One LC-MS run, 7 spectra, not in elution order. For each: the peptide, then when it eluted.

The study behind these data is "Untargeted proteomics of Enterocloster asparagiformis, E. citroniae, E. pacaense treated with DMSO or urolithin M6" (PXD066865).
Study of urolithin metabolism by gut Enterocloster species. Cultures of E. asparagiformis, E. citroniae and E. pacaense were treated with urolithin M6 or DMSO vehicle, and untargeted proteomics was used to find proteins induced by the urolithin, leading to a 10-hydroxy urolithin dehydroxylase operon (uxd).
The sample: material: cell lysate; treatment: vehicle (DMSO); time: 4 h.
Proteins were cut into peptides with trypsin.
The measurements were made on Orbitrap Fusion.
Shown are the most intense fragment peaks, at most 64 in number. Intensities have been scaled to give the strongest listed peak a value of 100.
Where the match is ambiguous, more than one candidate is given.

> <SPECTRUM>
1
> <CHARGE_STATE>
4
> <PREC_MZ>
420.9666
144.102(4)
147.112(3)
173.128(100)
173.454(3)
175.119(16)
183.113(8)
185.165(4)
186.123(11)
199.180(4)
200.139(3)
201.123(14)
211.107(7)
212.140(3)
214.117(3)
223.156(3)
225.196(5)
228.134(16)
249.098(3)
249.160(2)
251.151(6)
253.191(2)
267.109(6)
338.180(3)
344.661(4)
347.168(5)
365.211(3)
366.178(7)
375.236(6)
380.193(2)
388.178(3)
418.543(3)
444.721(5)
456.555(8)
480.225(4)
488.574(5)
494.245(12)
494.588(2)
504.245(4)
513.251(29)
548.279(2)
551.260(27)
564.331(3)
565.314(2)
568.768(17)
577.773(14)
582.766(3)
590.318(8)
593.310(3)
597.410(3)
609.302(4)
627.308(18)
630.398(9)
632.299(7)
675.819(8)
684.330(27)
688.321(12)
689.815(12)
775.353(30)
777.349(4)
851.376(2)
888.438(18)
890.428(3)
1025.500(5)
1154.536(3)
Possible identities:
1. SILNVEHLSHGFGDR [0.99]
What each peak is: 173.13 a2, 175.12 y1, 183.11 b2-H2O, 186.12 NV-CO internal, 200.14 LN-CO internal, 201.12 b2, 214.12 NV internal, 223.16 HL-CO internal, 228.13 LN internal, 249.10 EH-H2O internal, 251.15 HL internal, 267.11 EH internal, 344.66 y6²⁺, 347.17 y3, 366.18 VEH internal, 380.19 EHL internal, 388.18 y7²⁺, 418.54 y11³⁺, 444.72 y8²⁺, 456.56 y12³⁺, 480.23 NVEH internal, 494.25 y4, 504.25 y9-H2O²⁺, 513.25 y9²⁺, 551.26 y5, 568.77 y10-H2O²⁺, 577.77 y10²⁺, 627.31 y11²⁺, 675.82 y12-NH3²⁺, 684.33 y12²⁺, 688.32 y6, 775.35 y7, 888.44 y8, 1025.50 y9, 1154.54 y10
Elution time: 84.8 minutes

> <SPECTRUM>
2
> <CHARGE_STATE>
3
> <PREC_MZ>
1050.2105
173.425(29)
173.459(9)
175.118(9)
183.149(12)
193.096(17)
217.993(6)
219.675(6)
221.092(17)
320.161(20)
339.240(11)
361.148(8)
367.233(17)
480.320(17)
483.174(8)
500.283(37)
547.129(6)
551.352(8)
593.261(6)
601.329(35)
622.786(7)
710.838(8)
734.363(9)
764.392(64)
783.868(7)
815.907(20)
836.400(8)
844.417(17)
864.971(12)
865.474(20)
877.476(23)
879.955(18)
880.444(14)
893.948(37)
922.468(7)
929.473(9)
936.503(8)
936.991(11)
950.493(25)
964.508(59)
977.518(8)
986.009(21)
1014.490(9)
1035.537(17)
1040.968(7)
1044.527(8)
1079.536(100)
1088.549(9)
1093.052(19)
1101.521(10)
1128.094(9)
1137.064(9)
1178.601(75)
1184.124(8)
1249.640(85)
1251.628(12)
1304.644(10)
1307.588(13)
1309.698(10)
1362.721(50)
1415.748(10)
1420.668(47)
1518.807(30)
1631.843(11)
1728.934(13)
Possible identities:
1. GYVSADKNKNDDLPIGVIAVDSIYTPVER [0.99]
What each peak is: 175.12 y1, 193.10 a2, 221.09 b2, 320.16 b3, 367.23 PIGV internal, 480.32 PIGVI internal, 500.28 y4, 551.35 PIGVIA internal, 593.26 b6, 601.33 y5, 710.84 b13²⁺, 764.39 y6, 815.91 b15²⁺, 844.42 b16²⁺, 864.97 y16²⁺, 865.47 y16²⁺ isotope, 877.48 y7, 893.95 b17²⁺, 950.49 b18²⁺, 964.51 y8, 986.01 b19²⁺, 1035.54 b20²⁺, 1044.53 precursor-NH3³⁺, 1079.54 y9, 1093.05 b21²⁺, 1178.60 y10, 1249.64 y11, 1307.59 b12, 1362.72 y12, 1420.67 b13, 1518.81 y14, 1728.93 y16
Elution time: 117.7 minutes

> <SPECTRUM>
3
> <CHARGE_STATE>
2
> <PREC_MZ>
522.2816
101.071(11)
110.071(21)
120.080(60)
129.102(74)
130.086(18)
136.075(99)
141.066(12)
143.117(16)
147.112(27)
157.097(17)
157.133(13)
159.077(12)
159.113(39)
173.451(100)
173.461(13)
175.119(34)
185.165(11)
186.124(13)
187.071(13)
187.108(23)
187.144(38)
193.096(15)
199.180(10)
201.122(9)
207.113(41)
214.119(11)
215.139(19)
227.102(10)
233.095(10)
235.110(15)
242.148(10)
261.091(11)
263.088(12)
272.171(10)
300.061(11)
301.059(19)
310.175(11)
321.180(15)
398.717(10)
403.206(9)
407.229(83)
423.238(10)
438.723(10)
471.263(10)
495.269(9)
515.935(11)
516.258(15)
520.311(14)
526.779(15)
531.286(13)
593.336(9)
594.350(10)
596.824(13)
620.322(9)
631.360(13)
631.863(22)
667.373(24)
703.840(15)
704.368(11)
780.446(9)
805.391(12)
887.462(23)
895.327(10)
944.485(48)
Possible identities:
1. VGGYFIPYK [0.99]
What each peak is: 120.08 immonium F, 129.10 a2, 130.09 y1-NH3, 136.08 immonium Y, 147.11 y1, 157.10 b2, 186.12 a3, 214.12 b3, 310.18 y2, 407.23 y3, 520.31 y4, 667.37 y5, 887.46 y7, 944.49 y8
Elution time: 92.0 minutes

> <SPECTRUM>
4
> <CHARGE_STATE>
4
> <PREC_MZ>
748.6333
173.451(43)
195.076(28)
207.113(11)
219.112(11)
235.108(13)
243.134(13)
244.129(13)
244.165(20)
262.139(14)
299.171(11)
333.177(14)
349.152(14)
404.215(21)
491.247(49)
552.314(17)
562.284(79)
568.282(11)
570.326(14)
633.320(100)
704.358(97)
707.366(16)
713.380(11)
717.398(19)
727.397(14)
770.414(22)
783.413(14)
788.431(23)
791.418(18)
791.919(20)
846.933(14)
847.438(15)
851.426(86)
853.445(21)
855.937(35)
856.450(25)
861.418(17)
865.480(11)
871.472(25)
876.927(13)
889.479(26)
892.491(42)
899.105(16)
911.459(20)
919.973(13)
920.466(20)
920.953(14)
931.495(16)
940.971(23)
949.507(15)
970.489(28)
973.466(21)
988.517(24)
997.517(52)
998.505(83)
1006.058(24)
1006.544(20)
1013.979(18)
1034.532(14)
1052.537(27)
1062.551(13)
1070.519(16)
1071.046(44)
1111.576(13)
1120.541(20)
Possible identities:
1. EAQKIFATYTQEQVDKIFFAAASAADK [0.99]
What each peak is: 219.11 FA internal, 244.13 y2-H2O, 262.14 y2, 333.18 y3, 404.22 y4, 491.25 y5, 552.31 b5-H2O, 562.28 y6, 570.33 b5, 633.32 y7, 704.36 y8, 717.40 b6, 727.40 y14²⁺, 770.41 b7-H2O, 788.43 b7, 791.42 y15²⁺, 791.92 y15²⁺ isotope, 846.93 y16-H2O²⁺, 847.44 y16-H2O²⁺ isotope, 851.43 y9, 855.94 y16²⁺, 871.47 b8-H2O, 876.93 b15²⁺, 889.48 b8, 911.46 y17-NH3²⁺, 919.97 y17²⁺, 940.97 b16²⁺, 970.49 y18²⁺, 988.52 b17-H2O²⁺, 997.52 b17²⁺, 998.51 y10, 1034.53 b9-H2O, 1052.54 b9, 1071.05 b18²⁺, 1111.58 y11
Elution time: 137.4 minutes

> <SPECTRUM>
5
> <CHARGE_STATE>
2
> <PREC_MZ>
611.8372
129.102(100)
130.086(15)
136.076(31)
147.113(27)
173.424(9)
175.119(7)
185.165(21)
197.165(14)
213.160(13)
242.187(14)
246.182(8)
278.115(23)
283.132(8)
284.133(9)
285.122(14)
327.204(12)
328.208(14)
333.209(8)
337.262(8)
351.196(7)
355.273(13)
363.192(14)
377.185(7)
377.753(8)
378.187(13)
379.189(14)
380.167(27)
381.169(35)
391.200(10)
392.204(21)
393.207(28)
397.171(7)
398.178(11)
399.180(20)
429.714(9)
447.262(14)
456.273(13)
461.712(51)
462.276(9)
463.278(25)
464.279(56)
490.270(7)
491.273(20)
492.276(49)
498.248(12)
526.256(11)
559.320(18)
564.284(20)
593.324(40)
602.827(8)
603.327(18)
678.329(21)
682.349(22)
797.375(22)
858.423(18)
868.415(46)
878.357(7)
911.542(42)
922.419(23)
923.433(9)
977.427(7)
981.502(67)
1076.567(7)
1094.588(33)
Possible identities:
1. KLIADGVYSEK [0.99]
What each peak is: 129.10 y1-H2O, 130.09 y1-NH3, 136.08 immonium Y, 147.11 y1, 242.19 b2, 337.26 b3-H2O, 355.27 b3, 363.19 y3, 526.26 y4, 602.83 precursor-H2O²⁺, 603.33 precursor-NH3²⁺, 682.35 y6, 797.38 y7, 868.42 y8, 981.50 y9, 1076.57 b10, 1094.59 y10
Probable second peptide in the scan: TKRPVSLEPM[Oxidation]NPYER (3+, m/z 611.65): 175.12 y1, 564.28 y4, 678.33 y5, 911.54 b8, 922.42 y7
Elution time: 56.2 minutes

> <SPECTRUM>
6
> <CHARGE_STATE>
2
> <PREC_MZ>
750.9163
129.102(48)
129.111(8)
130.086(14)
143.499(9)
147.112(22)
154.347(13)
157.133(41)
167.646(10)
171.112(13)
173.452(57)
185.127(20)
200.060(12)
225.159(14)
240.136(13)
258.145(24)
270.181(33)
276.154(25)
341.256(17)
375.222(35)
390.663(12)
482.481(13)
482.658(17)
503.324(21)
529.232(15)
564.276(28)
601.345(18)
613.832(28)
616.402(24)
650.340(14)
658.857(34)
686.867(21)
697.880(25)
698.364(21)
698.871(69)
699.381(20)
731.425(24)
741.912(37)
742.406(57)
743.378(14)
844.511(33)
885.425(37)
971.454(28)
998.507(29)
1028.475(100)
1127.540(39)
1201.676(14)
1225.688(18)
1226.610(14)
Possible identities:
1. ALDNDKLDIKVEK [0.99]
What each peak is: 129.10 y1-H2O, 130.09 y1-NH3, 147.11 y1, 157.13 a2, 185.13 b2, 258.15 y2-H2O, 276.15 y2, 341.26 IKV internal, 375.22 y3, 503.32 y4, 529.23 b5, 601.35 y10²⁺, 616.40 y5, 650.34 y11-NH3²⁺, 658.86 y11²⁺, 731.43 y6, 741.91 precursor-H2O²⁺, 742.41 precursor-NH3²⁺, 844.51 y7, 885.43 b8, 998.51 b9, 1201.68 y10, 1225.69 b11
Elution time: 61.2 minutes

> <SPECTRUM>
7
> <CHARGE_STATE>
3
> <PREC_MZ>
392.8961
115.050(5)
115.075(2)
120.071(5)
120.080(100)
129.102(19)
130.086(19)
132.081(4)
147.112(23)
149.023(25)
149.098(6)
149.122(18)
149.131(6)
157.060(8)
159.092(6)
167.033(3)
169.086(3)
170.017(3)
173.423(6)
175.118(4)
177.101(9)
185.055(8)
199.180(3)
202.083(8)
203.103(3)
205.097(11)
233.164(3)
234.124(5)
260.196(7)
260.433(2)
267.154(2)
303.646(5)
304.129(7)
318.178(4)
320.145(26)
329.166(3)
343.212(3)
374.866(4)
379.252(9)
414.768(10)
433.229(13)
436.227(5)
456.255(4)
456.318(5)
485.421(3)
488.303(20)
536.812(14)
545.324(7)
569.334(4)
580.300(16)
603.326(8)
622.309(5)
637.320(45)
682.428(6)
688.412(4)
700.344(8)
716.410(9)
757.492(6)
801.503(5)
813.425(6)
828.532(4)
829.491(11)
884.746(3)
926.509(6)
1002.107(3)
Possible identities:
1. SNFALRDLLK [0.99]
What each peak is: 120.08 immonium F, 129.10 y1-H2O, 130.09 y1-NH3, 147.11 y1, 185.06 b2-NH3, 202.08 b2, 260.20 y2, 379.25 y6²⁺, 414.77 y7²⁺, 456.26 ALRD internal, 488.30 y4, 536.81 y9-NH3²⁺, 545.32 y9²⁺, 757.49 y6, 828.53 y7
Elution time: 97.2 minutes